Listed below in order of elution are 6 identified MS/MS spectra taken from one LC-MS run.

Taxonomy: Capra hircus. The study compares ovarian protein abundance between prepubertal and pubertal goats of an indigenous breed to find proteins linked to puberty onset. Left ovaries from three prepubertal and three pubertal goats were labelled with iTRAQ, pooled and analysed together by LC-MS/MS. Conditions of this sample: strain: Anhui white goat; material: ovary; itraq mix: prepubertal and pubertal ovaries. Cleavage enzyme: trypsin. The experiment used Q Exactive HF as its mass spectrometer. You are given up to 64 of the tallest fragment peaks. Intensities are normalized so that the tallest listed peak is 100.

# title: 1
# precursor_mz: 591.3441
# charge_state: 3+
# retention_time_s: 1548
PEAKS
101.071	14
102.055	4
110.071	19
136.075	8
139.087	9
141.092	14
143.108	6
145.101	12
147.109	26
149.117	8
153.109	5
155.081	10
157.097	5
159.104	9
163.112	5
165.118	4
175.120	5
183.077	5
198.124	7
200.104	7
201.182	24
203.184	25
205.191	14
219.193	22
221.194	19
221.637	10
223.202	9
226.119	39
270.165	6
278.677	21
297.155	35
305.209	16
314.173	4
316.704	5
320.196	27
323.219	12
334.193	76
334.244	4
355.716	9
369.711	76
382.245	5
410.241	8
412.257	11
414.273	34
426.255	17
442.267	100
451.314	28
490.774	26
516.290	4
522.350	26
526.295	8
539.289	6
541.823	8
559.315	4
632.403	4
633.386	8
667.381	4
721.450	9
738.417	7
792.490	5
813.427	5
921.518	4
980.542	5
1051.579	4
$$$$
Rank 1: (itraq8)-HPQALEAAQAK(itraq8) - 0.99
Modifications: an iTRAQ 8-plex tag on the N-terminus and an iTRAQ 8-plex tag on K11; Theoretical neutral mass: 1771.0202 Da; Bond coverage: 9 of 10
Peak labels: y1 at 451.31; y2 at 522.35; y4 at 721.45; y5 at 792.49; y6 at 921.52; b1 at 442.27; b1²⁺ at 221.64; b2²⁺ at 270.17; b3 at 667.38; b3²⁺ at 334.19; b4 at 738.42; b4²⁺ at 369.71; b5²⁺ at 426.26; b6 at 980.54; b6²⁺ at 490.77; b7 at 1051.58; b7²⁺ at 526.30; y3-H2O at 632.40; y3-NH3 at 633.39; a1 at 414.27; internal PQ-CO at 198.12; internal QA at 200.10; internal PQ at 226.12; internal PQA at 297.16; internal PQAL at 410.24; imm(Q) at 101.07; imm(E) at 102.06; imm(H) at 110.07; whole tag at 305.21

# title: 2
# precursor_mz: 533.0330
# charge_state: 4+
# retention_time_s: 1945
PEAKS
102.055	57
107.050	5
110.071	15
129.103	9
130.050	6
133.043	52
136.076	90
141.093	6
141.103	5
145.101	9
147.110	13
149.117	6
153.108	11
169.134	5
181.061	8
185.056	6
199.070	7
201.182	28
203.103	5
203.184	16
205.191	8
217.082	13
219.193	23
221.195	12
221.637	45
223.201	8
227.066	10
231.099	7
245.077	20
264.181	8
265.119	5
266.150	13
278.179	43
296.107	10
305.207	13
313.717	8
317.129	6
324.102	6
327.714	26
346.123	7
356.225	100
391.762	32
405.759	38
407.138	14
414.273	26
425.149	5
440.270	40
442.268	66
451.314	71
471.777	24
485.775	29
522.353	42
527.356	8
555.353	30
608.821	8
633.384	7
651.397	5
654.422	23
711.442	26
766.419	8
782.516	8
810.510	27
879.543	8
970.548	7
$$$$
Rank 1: (itraq8)-HLVGVC(cam)YTEDEAK(itraq8) - 0.99
Modifications: an iTRAQ 8-plex tag on the N-terminus, carbamidomethylation on C6 and an iTRAQ 8-plex tag on K13; Theoretical neutral mass: 2128.1084 Da; Bond coverage: 10 of 12
Peak labels: y1 at 451.31; y2 at 522.35; y3 at 651.40; y4 at 766.42; b1 at 442.27; b1²⁺ at 221.64; b2 at 555.35; b2²⁺ at 278.18; b3 at 654.42; b3²⁺ at 327.71; b4 at 711.44; b4²⁺ at 356.23; b5 at 810.51; b5²⁺ at 405.76; b6 at 970.55; b6²⁺ at 485.78; y3-H2O at 633.38; b8-H2O²⁺ at 608.82; a1 at 414.27; a2 at 527.36; a5 at 782.52; internal ED-CO at 217.08; internal ED-H2O at 227.07; internal ED at 245.08; internal YT at 265.12; internal C(cam)Y-CO at 296.11; internal GVC(cam) at 317.13; internal C(cam)Y at 324.10; internal TED at 346.12; internal C(cam)YT-H2O at 407.14; internal C(cam)YT at 425.15; imm(E) at 102.06; imm(H) at 110.07; imm(C(cam)) at 133.04; imm(Y) at 136.08

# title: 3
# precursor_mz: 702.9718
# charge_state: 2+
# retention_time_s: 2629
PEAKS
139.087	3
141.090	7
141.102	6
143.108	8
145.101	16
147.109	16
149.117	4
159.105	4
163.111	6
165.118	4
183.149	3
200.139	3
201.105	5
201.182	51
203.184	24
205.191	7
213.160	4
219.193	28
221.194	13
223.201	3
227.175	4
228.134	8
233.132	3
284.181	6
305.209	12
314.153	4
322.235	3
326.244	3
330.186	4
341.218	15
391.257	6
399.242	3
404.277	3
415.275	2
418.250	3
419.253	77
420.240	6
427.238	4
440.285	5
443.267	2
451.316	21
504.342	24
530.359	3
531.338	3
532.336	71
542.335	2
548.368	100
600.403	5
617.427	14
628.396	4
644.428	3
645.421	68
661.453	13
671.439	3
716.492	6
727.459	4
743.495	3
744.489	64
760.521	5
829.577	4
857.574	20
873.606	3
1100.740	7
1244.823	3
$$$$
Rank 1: (itraq8)-NLIVIPK(itraq8) - 0.99
Modifications: an iTRAQ 8-plex tag on the N-terminus and an iTRAQ 8-plex tag on K7; Theoretical neutral mass: 1403.9325 Da; Bond coverage: 6 of 6
Peak labels: y1 at 451.32; y2 at 548.37; y3 at 661.45; y4 at 760.52; y5 at 873.61; b1 at 419.25; b2 at 532.34; b3 at 645.42; b4 at 744.49; b5 at 857.57; y2-H2O at 530.36; y2-NH3 at 531.34; y3-NH3 at 644.43; y4-NH3 at 743.50; b3-NH3 at 628.40; b4-NH3 at 727.46; a1 at 391.26; a2 at 504.34; a3 at 617.43; a4 at 716.49; a5 at 829.58; internal IV at 213.16; internal LI at 227.18; internal LIV at 326.24; whole tag at 305.21

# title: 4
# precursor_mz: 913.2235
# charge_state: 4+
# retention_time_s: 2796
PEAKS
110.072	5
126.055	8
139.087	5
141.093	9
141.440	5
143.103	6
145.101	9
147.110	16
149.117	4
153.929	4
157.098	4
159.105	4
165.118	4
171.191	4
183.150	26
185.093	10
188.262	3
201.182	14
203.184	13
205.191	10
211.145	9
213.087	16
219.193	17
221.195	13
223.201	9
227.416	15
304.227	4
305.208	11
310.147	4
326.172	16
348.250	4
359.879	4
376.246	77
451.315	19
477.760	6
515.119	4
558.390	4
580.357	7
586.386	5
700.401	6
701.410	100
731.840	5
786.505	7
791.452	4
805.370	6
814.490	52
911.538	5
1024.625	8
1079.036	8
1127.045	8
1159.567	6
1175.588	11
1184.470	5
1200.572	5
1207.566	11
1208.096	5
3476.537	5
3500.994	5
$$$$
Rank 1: (itraq8)-APLDIPIPDPPPK(itraq8)DDEMETDM(ox)QEK(itraq8) - 0.85
Modifications: an iTRAQ 8-plex tag on the N-terminus, an iTRAQ 8-plex tag on K13, oxidation on M21 and an iTRAQ 8-plex tag on K24; Theoretical neutral mass: 3648.8671 Da; Bond coverage: 10 of 23
Peak labels: y1 at 451.32; y2 at 580.36; y7 at 1200.57; y15²⁺ at 1207.57; b1 at 376.25; b3 at 586.39; b4 at 701.41; b5 at 814.49; b6 at 911.54; b7 at 1024.63; y4-CH4SO at 791.45; a1 at 348.25; a3 at 558.39; internal PD-CO at 185.09; internal PD at 213.09; whole tag at 305.21

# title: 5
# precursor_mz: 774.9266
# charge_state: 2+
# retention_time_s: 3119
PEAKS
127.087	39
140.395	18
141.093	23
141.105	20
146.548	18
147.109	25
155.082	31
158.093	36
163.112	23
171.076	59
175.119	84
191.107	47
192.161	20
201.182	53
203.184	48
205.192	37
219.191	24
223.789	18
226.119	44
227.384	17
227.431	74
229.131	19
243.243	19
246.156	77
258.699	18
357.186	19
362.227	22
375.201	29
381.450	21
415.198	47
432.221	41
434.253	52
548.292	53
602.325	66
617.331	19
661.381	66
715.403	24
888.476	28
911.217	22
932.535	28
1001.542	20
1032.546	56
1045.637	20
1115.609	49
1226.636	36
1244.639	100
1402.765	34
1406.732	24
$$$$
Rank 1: (itraq8)-ENLISALEEAR - 0.99
Modifications: an iTRAQ 8-plex tag on the N-terminus; Theoretical neutral mass: 1547.8462 Da; Bond coverage: 8 of 10
Peak labels: y1 at 175.12; y2 at 246.16; y3 at 375.20; y5 at 617.33; y8 at 888.48; y10 at 1115.61; b1 at 434.25; b2 at 548.29; b3 at 661.38; b6 at 932.54; b7 at 1045.64; y1-NH3 at 158.09; y2-NH3 at 229.13; y3-H2O at 357.19

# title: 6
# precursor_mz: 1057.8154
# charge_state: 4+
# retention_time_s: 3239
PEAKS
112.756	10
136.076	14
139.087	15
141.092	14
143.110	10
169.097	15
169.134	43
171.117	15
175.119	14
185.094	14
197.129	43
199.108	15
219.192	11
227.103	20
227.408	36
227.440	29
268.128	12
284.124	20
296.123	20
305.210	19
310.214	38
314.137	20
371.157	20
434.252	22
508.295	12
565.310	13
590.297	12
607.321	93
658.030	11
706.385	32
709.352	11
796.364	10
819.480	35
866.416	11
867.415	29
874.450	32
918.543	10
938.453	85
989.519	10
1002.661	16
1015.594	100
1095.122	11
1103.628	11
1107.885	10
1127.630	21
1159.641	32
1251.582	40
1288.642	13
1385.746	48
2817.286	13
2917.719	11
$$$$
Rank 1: (itraq8)-EM(ox)QSAAPSEPVLFLK(itraq8)PSTAYAPEGSPVLVPAYTR - 0.90
Modifications: an iTRAQ 8-plex tag on the N-terminus, oxidation on M2 and an iTRAQ 8-plex tag on K15; Theoretical neutral mass: 4227.2387 Da; Bond coverage: 13 of 33
Peak labels: y1 at 175.12; y5 at 607.32; y6 at 706.39; y7 at 819.48; y8 at 918.54; y9 at 1015.59; y9²⁺ at 508.30; y11 at 1159.64; y13 at 1385.75; b1 at 434.25; b3 at 709.35; b5 at 867.42; b6 at 938.45; b9 at 1251.58; y5-NH3 at 590.30; internal AP at 169.10; internal PV-CO at 169.13; internal PV at 197.13; internal EP-CO at 199.11; internal EP at 227.10; internal PEG at 284.12; internal PVL at 310.21; internal PEGS at 371.16; internal PVLFLK(itraq8) at 1002.66; imm(Y) at 136.08; whole tag at 305.21